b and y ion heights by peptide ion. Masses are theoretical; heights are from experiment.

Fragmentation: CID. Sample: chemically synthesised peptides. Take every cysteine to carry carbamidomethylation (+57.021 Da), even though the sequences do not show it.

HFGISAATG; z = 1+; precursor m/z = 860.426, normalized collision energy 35
285.135;10 [b2] 342.156;4 [b3] 455.240;28 [b4] 519.277;3 [y6] 542.272;11 [b5] 576.299;13 [y7] 613.309;50 [b6] 684.346;100 [b7]
723.367;16 [y8] 785.394;88 [b8]

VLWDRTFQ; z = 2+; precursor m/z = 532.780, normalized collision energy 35
213.160;24 [b2] 294.145;5 [y2] 395.193;2 [y3] 399.239;6 [b3] 426.704;46 [y6^2+] 459.745;3 [b7^2+] 483.246;8 [y7^2+] 514.266;11 [b4]
551.294;4 [y4] 666.321;19 [y5] 670.367;4 [b5] 771.415;8 [b6] 852.400;100 [y6] 918.483;27 [b7] 965.484;3 [y7]

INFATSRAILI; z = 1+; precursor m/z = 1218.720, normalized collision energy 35
585.408;2 [y5] 672.440;3 [y6] 773.488;6 [y7] 790.421;18 [b7] 844.525;12 [y8] 861.458;5 [b8] 974.542;12 [b9] 991.594;5 [y9]
1087.626;34 [b10] 1105.636;100 [y10]

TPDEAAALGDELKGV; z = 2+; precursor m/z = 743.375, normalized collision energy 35
303.203;19 [y3] 314.135;7 [b3] 359.193;1 [y7^2+] 415.735;17 [y8^2+] 416.287;15 [y4] 443.177;12 [b4] 486.772;6 [y10^2+] 514.214;16 [b5]
545.329;14 [y5] 585.251;18 [b6] 644.325;2 [y13^2+] 656.289;40 [b7] 660.356;14 [y6] 684.836;42 [b14^2+] 692.851;20 [y14^2+] 717.378;100 [y7]
769.373;35 [b8] 826.394;5 [b9] 830.462;57 [y8] 901.499;61 [y9] 941.421;18 [b10] 972.536;50 [y10] 1043.573;30 [y11] 1070.464;29 [b11]
1172.616;10 [y12] 1183.548;68 [b12] 1287.643;10 [y13] 1311.643;7 [b13] 1368.664;2 [b14]

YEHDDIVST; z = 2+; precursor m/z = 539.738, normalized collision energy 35
207.098;27 [y2] 306.166;3 [y3] 430.172;2 [b3] 436.693;4 [b7^2+] 480.209;29 [b8^2+] 660.226;2 [b5] 773.310;16 [b6] 872.378;100 [b7]
959.411;18 [b8]